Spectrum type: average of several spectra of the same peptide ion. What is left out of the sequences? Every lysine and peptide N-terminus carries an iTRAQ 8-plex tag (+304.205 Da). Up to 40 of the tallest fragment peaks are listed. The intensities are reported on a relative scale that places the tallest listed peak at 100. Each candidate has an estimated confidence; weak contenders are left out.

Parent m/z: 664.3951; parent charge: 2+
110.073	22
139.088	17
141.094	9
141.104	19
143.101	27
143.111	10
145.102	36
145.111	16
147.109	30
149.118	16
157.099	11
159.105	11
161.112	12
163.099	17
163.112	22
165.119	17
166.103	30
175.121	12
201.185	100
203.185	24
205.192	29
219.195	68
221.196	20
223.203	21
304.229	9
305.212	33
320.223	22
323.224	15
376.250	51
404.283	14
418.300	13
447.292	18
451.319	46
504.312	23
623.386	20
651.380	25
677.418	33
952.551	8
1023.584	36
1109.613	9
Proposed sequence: AAGFPEK, near certain
Modified residues: only the fixed ones
Backbone bonds with an ion: 5 of 6
From protein: L-arabinose-binding periplasmic protein (araF, P02924)
Location: 184-190
Fragment ions:
110.073	22 [?]
139.088	17 [?]
141.094	9 [?]
141.104	19 [?]
143.101	27 [?]
143.111	10 [?]
145.102	36 [?]
145.111	16 [?]
147.109	30 [?]
149.118	16 [?]
157.099	11 [?]
159.105	11 [?]
161.112	12 [?]
163.099	17 [?]
163.112	22 [?]
165.119	17 [?]
166.103	30 [?]
175.121	12 [?]
201.185	100 [?]
203.185	24 [?]
205.192	29 [?]
219.195	68 [?]
221.196	20 [?]
223.203	21 [?]
304.229	9 [?]
305.212	33 [tag ion]
320.223	22 [?]
323.224	15 [?]
376.250	51 [b1+]
404.283	14 [?]
418.300	13 [?]
447.292	18 [b2+]
451.319	46 [y1+]
504.312	23 [b3+]
623.386	20 [a4+]
651.380	25 [b4+]
677.418	33 [y3+]
952.551	8 [y6+]
1023.584	36 [?]
1109.613	9 [?]

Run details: Origin (species): Escherichia coli. The technique used to fragment the peptides was HCD.